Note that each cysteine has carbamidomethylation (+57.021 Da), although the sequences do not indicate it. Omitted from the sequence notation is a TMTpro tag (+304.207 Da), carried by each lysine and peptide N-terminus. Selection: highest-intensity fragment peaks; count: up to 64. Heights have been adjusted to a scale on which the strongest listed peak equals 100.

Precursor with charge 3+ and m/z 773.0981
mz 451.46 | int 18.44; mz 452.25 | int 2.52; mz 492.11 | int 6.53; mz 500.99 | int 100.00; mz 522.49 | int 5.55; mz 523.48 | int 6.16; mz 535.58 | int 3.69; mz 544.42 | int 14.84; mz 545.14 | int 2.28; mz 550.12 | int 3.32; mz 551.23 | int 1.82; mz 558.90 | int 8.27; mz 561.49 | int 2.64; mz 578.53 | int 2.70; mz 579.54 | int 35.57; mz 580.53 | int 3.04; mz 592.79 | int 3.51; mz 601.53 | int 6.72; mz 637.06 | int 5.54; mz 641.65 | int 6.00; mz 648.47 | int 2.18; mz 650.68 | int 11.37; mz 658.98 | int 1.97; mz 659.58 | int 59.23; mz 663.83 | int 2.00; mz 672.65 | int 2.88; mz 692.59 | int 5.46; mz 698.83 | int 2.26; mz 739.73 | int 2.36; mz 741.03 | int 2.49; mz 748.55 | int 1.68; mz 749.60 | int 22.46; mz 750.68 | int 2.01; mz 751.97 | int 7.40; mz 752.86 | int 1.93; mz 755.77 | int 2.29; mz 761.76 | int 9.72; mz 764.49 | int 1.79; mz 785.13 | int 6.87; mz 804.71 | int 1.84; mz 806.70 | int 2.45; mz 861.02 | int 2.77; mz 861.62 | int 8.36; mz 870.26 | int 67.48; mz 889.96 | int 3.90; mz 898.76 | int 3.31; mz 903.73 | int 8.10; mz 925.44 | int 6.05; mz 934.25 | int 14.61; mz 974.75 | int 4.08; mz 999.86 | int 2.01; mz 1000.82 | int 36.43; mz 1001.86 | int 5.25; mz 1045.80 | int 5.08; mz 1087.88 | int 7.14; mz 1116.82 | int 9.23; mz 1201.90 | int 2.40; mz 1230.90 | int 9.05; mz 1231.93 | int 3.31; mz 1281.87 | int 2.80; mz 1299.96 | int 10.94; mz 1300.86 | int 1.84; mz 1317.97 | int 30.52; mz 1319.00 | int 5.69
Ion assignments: 451.46 y1 +K | 522.49 y2 +A | 579.54 y3 +G | 692.59 y4 +L | 806.70 y5 +N | 903.73 y6 +P | 1000.82 y7 +P | 500.99 y7++ | 1087.88 y8 +S | 1201.90 y9 +N | 601.53 y9++ | 637.06 y10++ +A | 672.65 y11++ +A | 785.13 y13++ +PQ | 561.49 b2 +QQ | 648.47 b3 +S | 749.60 b4 +T | 974.75 b6 +PQ | 1045.80 b7 +A | 1116.82 b8 +A | 558.90 b8++ | 1230.90 b9 +N | 1317.97 b10 +S | 659.58 b10++ | 870.26 b14++ | 898.76 b15++ +G | 650.68 b10-H2O++ | 544.42 y8++ or b2-NH3 | 934.25 b16++ or y16-H2O++ | 580.53 y3 13C | 750.68 b4 13C | 1001.86 y7 13C | 1231.93 b9 13C | 1319.00 b10 13C
Sequences that fit:
1. QQSTPQAANSPPNLGAK | confident, 99%
Modifications: only the fixed ones; Chemical formula: C87[13C]14H167N25[15N]4O32; Calculated monoisotopic mass: 2316.2683 Da; Mass error: +1.8 ppm; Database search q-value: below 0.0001; From protein: Lysine-specific demethylase 3A (KDM3A, Q9Y4C1); Protein positions: 316-332; Observed mass: 2316.272 Da; Order not fixed by the main ion series: Q1-Q2, P5-Q6

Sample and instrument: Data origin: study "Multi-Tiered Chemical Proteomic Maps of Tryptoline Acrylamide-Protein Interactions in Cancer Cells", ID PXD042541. Biological source: Homo sapiens. Recorded for this sample: strain: Ramos; material: cells. Protein cleavage by trypsin. Fragmentation was carried out by CID. The fragment scans are low resolution (about ±0.5 m/z).